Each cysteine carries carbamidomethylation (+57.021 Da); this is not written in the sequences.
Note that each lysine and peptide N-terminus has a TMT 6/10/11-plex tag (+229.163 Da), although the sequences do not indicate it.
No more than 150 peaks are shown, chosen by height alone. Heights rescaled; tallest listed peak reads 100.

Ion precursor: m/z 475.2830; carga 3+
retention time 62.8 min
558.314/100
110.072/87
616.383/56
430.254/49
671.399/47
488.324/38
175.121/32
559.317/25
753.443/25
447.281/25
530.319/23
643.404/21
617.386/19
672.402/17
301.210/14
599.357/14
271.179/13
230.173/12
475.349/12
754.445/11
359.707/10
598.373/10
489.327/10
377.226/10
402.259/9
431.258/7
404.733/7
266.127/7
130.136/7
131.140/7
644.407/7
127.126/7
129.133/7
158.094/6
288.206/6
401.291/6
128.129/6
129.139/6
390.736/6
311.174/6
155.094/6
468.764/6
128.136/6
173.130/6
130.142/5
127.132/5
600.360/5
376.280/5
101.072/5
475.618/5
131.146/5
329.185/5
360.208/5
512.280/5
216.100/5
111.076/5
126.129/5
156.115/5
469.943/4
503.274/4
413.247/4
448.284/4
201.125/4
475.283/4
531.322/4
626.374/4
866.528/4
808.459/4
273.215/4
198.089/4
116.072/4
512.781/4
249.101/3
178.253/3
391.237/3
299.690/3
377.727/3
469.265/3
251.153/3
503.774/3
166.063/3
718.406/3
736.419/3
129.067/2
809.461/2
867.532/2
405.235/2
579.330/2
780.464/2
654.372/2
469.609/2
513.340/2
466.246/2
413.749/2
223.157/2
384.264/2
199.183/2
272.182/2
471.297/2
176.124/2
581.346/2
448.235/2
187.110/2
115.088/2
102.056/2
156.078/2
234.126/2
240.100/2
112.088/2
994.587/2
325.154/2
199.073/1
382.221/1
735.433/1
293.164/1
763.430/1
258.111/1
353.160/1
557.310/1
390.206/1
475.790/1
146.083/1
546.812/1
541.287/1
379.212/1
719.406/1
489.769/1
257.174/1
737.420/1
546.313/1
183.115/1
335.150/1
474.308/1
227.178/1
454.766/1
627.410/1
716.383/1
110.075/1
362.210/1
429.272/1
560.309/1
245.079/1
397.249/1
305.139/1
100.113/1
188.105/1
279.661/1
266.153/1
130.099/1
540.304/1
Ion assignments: 175.121 is y1 +R; 288.206 is y2 +I; 401.291 is y3 +I; 488.324 is y4 +S; 616.383 is y5 +Q; 753.443 is y6 +H; 377.226 is y6++; 866.528 is y7 +L; 994.587 is y8 +Q; 301.210 is b1 +A; 430.254 is b2 +E; 558.314 is b3 +Q; 671.399 is b4 +L; 808.459 is b5 +H; 404.733 is b5++; 468.764 is b6++ +Q; 512.280 is b7++ +S; 158.094 is y1-NH3; 271.179 is y2-NH3; 384.264 is y3-NH3; 471.297 is y4-NH3; 598.373 is y5-H2O; 599.357 is y5-NH3; 299.690 is y5-H2O++; 735.433 is y6-H2O; 736.419 is y6-NH3; 540.304 is b3-H2O; 541.287 is b3-NH3; 654.372 is b4-NH3; 503.274 is b7-H2O++; 560.309 is b8-NH3++; 273.215 is a1; 402.259 is a2; 530.319 is a3; 643.404 is a4; 780.464 is a5; 469.609 is prec-NH3+++; 475.283 is prec+++; 173.130 is SI-CO internal; 183.115 is SI-H2O internal; 188.105 is QS-CO internal; 198.089 is QS-H2O internal; 199.183 is II-CO internal; 201.125 is SI internal; 216.100 is QS internal; 223.157 is LH-CO internal; 227.178 is II internal; 240.100 is EQ-H2O internal; 251.153 is LH internal; 258.111 is EQ internal; 266.127 is HQ internal; 311.174 is QSI-H2O internal; 329.185 is QSI internal; 335.150 is HQS-H2O internal; 353.160 is HQS internal; 379.212 is QLH internal; 466.246 is LHQS internal; 101.072 is immonium Q; 102.056 is immonium E; 110.072 is immonium H; 112.088 is immonium R-NH3; 230.173 is intact tag; 126.129 is reporter; 127.126 is reporter; 127.132 is reporter; 128.129 is reporter; 128.136 is reporter; 129.133 is reporter; 129.139 is reporter; 130.136 is reporter; 130.142 is reporter; 131.140 is reporter; 131.146 is reporter; 111.076 is immonium H isotope; 176.124 is y1 isotope; 272.182 is y2-NH3 isotope; 377.727 is y6++ isotope; 405.235 is b5++ isotope; 431.258 is b2 isotope; 469.265 is b6++ isotope; 475.618 is prec+++ isotope; 489.327 is y4 isotope; 503.774 is b7-H2O++ isotope; 512.781 is b7++ isotope; 531.322 is a3 isotope; 559.317 is b3 isotope; 600.360 is y5-NH3 isotope; 617.386 is y5 isotope; 644.407 is a4 isotope; 672.402 is b4 isotope; 737.420 is y6-NH3 isotope; 754.445 is y6 isotope; 809.461 is b5 isotope; 867.532 is y7 isotope
Best candidate: AEQLHQSIIR
P(correct): 99%
Modifications: only the fixed ones | Calculated mass: 1422.8146 Da | Precursor error: +8.8 ppm | Explained intensity: 85% | Measured neutral mass: 1422.827 Da

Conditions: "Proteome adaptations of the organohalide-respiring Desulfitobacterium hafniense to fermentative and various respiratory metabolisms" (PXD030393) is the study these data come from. Taxonomy: Desulfitobacterium hafniense DCB-2. Conditions of this sample: strain: DCB-2; material: cells; extract: OFF-Gel peptide fraction; fraction: 10. The proteins were cleaved with trypsin. Measured on Orbitrap Fusion Lumos (HCD).